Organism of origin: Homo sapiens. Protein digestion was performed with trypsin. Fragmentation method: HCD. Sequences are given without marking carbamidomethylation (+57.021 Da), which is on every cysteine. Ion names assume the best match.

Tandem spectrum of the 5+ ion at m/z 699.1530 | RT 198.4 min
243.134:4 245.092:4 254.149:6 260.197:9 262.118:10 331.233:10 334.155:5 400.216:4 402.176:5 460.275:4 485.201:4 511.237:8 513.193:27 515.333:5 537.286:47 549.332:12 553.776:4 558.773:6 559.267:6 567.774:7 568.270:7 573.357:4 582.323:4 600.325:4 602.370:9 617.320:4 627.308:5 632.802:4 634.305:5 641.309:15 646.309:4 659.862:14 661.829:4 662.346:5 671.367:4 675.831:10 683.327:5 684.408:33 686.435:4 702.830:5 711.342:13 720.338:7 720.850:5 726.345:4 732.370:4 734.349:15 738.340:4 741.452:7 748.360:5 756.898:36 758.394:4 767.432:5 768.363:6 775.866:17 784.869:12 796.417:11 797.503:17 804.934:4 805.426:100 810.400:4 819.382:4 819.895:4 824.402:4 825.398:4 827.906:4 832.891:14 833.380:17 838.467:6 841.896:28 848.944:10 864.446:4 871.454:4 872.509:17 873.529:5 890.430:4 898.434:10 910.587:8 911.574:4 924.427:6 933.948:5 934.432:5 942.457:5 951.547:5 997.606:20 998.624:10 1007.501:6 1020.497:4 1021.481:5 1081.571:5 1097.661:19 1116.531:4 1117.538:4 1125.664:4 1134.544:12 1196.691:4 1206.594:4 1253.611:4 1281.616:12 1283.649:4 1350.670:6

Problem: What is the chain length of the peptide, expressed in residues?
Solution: 33 amino acid residues.

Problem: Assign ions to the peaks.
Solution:
260.197,y2
331.233,y3
460.275,y4
573.357,y5
872.509,y8
1097.661,y10
549.332,y10^2+
756.898,y15^2+
805.426,y16^2+
537.286,y16^3+
848.944,y17^2+
262.118,b2
683.327,b7
934.432,b9
511.237,b10^2+
1134.544,b11
567.774,b11^2+
1281.616,b12
641.309,b12^2+
734.349,b13^2+
784.869,b14^2+
841.896,b15^2+
898.434,b16^2+
796.417,y16-18^2+
245.092,b2-17
1116.531,b11-18
558.773,b11-18^2+
559.267,b11-17^2+
632.802,b12-17^2+
775.866,b14-18^2+
832.891,b15-18^2+
833.380,b15-17^2+
1253.611,a12
243.134,internal EL
334.155,internal FW
402.176,internal WTN
513.193,internal PN[Deamidated]GGGE
1117.538,b11-18 isotope

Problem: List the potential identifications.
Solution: FNGGGHINHSIFWTNLSPN[Deamidated]GGGEPKGELLEAIK
Confidence: confident, 99%

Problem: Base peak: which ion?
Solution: That peak, m/z 805.426, is y16^2+: the last 16 residues (PNGGGEPKGELLEAIK), charge 2+.